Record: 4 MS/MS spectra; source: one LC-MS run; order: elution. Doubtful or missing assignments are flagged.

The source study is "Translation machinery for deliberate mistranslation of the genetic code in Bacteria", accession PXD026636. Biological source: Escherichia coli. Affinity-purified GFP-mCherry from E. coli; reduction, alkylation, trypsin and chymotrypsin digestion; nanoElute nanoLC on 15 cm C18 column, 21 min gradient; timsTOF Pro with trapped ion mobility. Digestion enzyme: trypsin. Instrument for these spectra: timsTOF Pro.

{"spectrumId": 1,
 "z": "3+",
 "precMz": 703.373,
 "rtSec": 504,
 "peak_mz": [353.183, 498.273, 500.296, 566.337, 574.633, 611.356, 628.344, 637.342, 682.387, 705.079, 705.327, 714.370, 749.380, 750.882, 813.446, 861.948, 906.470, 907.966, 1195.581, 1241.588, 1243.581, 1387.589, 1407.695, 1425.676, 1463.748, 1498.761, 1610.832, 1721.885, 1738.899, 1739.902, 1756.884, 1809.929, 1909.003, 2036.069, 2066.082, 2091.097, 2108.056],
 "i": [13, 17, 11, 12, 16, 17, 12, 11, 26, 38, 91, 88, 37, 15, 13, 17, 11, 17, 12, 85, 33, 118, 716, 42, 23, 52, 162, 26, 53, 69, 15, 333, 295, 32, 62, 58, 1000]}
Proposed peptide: AQVAQIAGKPS[+27.9949]SEVSMIHAR 0.20; or AQVAQIAGKPSS[+27.9949]EVSMIHAR 0.20
Positional isomers that this scan does not fully resolve.
Observed mass: 2107.097 Da
Annotation for the first candidate: y6 at 714.370; y7 at 813.446; y11 at 1241.588; y14^2 at 749.380; y15 at 1610.832; y16 at 1738.899; y17 at 1809.929; y18 at 1909.003; b5 at 498.273; b6 at 611.356; b7 at 682.387; y16-17 at 1721.885; b4-17 at 353.183; b15-18 at 1463.748; y16 M+1 at 1739.902

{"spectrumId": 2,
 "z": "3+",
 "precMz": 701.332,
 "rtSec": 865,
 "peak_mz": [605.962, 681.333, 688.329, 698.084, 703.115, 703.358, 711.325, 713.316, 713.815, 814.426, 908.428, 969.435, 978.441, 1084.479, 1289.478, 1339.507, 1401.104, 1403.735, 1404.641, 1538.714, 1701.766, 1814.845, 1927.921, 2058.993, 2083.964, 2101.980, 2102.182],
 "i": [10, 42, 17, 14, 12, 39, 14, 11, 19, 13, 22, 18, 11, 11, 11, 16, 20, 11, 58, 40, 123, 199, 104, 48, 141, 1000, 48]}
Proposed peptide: [+43.0058]-MIIYLHGFDSNSPGNHEK 0.80
Observed mass: 2100.974 Da
Annotation: y6 at 681.333; y9 at 969.435; y10 at 1084.479; y13^2 at 713.316; y14 at 1538.714; y15 at 1701.766; y16 at 1814.845; y17 at 1927.921; b6 at 814.426; b12^2 at 711.325; b17^2 at 978.441; b12-17 at 1404.641; parent at 2101.980

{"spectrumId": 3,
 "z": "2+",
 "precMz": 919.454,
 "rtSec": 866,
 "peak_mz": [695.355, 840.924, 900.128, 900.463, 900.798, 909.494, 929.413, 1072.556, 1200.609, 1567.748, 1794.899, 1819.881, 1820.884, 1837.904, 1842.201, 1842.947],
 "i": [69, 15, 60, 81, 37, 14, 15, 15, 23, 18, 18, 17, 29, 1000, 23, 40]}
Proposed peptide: [+43.0058]-NIFGYQYTIPTHQGR 0.40
Observed mass: 1836.893 Da
Annotation: y6 at 695.355; y8 at 909.494; y9 at 1072.556; y10 at 1200.609; y13 at 1567.748; y14^2 at 840.924; b7 at 929.413; parent at 1837.904

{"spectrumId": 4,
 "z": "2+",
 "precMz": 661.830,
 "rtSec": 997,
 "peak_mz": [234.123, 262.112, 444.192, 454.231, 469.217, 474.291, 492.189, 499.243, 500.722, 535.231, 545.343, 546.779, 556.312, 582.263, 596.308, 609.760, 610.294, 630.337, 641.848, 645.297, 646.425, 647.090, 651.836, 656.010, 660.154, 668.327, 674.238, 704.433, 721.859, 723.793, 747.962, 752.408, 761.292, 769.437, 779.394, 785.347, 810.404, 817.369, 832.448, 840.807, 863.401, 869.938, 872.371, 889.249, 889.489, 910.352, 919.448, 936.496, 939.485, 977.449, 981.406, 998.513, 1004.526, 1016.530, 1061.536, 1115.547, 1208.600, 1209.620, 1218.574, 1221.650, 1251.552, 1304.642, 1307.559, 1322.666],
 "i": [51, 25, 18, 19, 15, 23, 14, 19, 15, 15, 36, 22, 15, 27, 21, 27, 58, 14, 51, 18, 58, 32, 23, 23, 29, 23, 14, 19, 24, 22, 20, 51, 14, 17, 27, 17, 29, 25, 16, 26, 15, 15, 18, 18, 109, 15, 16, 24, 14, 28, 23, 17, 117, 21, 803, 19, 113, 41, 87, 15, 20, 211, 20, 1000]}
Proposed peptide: NFGS[+27.9949]GWTWLVK 0.90
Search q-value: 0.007
Protein: Superoxide dismutase [Fe] (sodB, P0AGD5)
Observed mass: 1321.645 Da
Annotation: y4 at 545.343; y7 at 889.489; y8 at 1004.526; y9 at 1061.536; y10 at 1208.600; b7-17 at 761.292; a2 at 234.123